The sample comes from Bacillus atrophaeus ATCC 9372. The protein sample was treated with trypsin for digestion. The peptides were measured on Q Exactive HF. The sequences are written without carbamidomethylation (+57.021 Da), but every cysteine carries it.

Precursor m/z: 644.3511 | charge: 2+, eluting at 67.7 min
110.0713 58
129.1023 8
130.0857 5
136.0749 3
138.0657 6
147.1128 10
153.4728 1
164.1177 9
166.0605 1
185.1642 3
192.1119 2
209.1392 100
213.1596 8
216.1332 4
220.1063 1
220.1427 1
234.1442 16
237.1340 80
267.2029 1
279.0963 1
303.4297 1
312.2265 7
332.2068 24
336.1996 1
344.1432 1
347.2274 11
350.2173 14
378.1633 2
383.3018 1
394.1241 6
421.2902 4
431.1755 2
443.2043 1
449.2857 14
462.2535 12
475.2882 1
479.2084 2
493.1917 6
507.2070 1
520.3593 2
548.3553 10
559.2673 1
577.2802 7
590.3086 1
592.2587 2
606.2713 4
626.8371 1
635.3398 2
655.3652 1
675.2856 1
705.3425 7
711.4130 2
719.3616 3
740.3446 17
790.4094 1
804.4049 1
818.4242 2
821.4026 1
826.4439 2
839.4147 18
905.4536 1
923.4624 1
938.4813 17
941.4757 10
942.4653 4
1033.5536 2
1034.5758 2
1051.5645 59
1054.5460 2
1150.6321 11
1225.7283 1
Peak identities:
mz,ion
147.1128,y1
234.1442,y2
347.2274,y3
462.2535,y4
577.2802,y5
740.3446,y6
839.4147,y7
938.4813,y8
1051.5645,y9
1150.6321,y10
237.1340,b2
350.2173,b3
449.2857,b4
548.3553,b5
711.4130,b6
826.4439,b7
941.4757,b8
1054.5460,b9
129.1023,y1-18
130.0857,y1-17
216.1332,y2-18
559.2673,y5-18
821.4026,y7-18
1033.5536,y9-18
332.2068,b3-18
923.4624,b8-18
209.1392,a2
421.2902,a4
520.3593,a5
635.3398,p-18^2
185.1642,int VL-28
213.1596,int VL
279.0963,int YD
312.2265,int VLV
344.1432,int DDL
378.1633,int VYD
394.1241,int YDD
431.1755,int DDLS
475.2882,int LVVY
493.1917,int VYDD
507.2070,int YDDL
110.0713,imm. H
136.0749,imm. Y
Sequence: HVLVVYDDLSK - 99%
Modifications: none
Elemental formula: C59H94N14O18
Monoisotopic mass: 1286.6871 Da
Error: +0.5 ppm
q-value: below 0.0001
Taxon: Bacillus atrophaeus
Observed mass: 1286.688 Da
Residues whose order the peaks leave open: none